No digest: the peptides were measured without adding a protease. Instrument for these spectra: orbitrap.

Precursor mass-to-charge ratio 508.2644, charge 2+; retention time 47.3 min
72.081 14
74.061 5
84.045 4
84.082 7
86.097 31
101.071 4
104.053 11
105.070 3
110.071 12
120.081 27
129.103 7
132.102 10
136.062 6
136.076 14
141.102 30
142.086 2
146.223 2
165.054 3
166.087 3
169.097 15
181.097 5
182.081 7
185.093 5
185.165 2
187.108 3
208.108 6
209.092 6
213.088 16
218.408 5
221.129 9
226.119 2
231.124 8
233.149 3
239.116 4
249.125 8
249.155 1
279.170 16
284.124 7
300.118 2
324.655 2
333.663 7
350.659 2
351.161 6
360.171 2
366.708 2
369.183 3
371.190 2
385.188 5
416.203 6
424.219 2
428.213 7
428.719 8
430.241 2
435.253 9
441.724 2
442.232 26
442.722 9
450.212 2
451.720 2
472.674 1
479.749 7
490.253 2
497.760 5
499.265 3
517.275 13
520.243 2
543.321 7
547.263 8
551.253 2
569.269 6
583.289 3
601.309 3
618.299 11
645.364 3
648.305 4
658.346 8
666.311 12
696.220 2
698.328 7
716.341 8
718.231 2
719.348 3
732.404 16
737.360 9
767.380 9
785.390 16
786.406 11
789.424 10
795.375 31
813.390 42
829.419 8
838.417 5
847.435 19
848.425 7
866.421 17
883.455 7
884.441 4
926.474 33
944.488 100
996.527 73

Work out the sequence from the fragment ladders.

The uncharged mass of the precursor at m/z 508.2644 (2+) is 1014.514 Da.

y series, C-terminal end first, starting from the mass of water plus a proton (19.018):
y1 132.102: +113.084 = L/I
y2 279.170: +147.068 = F
y4 517.275: +238.105 = tentatively H + T, order unknown
y5 645.364: +128.089 = K
y6 732.404: +87.040 = S
y7 847.435: +115.031 = D
y8 944.488: +97.053 = P
Last y ion to MH+: 71.03 = A

Take a proton (1.007) as the start and read the b series from the N-terminus:
b2 169.097: +168.090 = tentatively A + P, order unknown
b3 284.124: +115.027 = D
b 737.360: +453.236 = a gap, left open
b 884.441: +147.081 = F
Subtracting water and the last b ion from MH+: 113.07 = L/I

The steps fix APDSK[gap 238.105]FL, where a mass stands for residues that they leave open. I and L are not distinguished.

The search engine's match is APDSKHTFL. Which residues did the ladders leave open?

238.105 = HT (calculated 238.107)
Its calculated mass is 1014.513 Da, and the precursor gives 1014.514.

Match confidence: 0.99
Fragment assignments:
  132.102 y1
  279.170 y2
  517.275 y4
  645.364 y5
  732.404 y6
  366.708 y6 2+
  847.435 y7
  424.219 y7 2+
  944.488 y8
  169.097 b2
  284.124 b3
  737.360 b7
  369.183 b7 2+
  884.441 b8
  442.722 b8 2+
  829.419 y7-H2O
  926.474 y8-H2O
  618.299 b6-H2O
  719.348 b7-H2O
  360.171 b7-H2O 2+
  866.421 b8-H2O
  141.102 a2
  499.265 precursor-H2O 2+
  185.093 PD-CO internal
  213.088 PD internal
  221.129 TF-CO internal
  239.116 HT internal
  249.125 TF internal
  300.118 PDS internal
  428.213 PDSK internal
  74.061 imm. T
  84.082 imm. K-NH3
  86.097 imm. L/I
  110.071 imm. H
  120.081 imm. F